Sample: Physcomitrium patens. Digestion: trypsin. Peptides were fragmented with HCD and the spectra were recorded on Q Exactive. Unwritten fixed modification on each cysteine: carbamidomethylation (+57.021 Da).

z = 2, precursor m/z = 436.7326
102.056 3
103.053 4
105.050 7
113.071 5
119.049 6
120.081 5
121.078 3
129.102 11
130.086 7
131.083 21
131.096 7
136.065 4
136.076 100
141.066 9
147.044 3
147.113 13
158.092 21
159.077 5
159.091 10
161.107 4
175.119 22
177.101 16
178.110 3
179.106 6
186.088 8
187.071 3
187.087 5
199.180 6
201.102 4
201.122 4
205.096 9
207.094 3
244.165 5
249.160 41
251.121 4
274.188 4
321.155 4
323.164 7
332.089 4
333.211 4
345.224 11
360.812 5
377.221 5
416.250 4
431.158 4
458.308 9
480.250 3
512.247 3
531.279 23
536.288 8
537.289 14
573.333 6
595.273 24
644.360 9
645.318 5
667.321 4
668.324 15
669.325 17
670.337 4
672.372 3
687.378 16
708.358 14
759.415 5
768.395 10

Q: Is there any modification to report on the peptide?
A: Negative.

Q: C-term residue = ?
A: R = arginine.

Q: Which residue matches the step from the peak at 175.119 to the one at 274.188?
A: Observed 99.069, residue mass 99.068, matched to valine (V).

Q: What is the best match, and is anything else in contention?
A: NANDLAVR
Chance of being right: 99%

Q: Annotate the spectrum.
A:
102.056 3 ?
103.053 4 ?
105.050 7 ?
113.071 5 ?
119.049 6 ?
120.081 5 ?
121.078 3 ?
129.102 11 ?
130.086 7 ?
131.083 21 ?
131.096 7 ?
136.065 4 ?
136.076 100 ?
141.066 9 ?
147.044 3 ?
147.113 13 ?
158.092 21 a2
159.077 5 ?
159.091 10 ?
161.107 4 ?
175.119 22 y1
177.101 16 ?
178.110 3 ?
179.106 6 ?
186.088 8 b2
187.071 3 ?
187.087 5 ?
199.180 6 ?
201.102 4 ?
201.122 4 ?
205.096 9 ?
207.094 3 ?
244.165 5 ?
249.160 41 ?
251.121 4 ?
274.188 4 y2
321.155 4 ?
323.164 7 ?
332.089 4 ?
333.211 4 ?
345.224 11 y3
360.812 5 ?
377.221 5 ?
416.250 4 ?
431.158 4 ?
458.308 9 y4
480.250 3 ?
512.247 3 ?
531.279 23 ?
536.288 8 ?
537.289 14 ?
573.333 6 y5
595.273 24 ?
644.360 9 ?
645.318 5 ?
667.321 4 ?
668.324 15 ?
669.325 17 ?
670.337 4 ?
672.372 3 ?
687.378 16 y6
708.358 14 ?
759.415 5 ?
768.395 10 ?
Probable co-eluting peptide: YIDM[Oxidation]SVK [z=2] - y1 147.113, y3 333.211, y4 480.250, y5 595.273, y6 708.358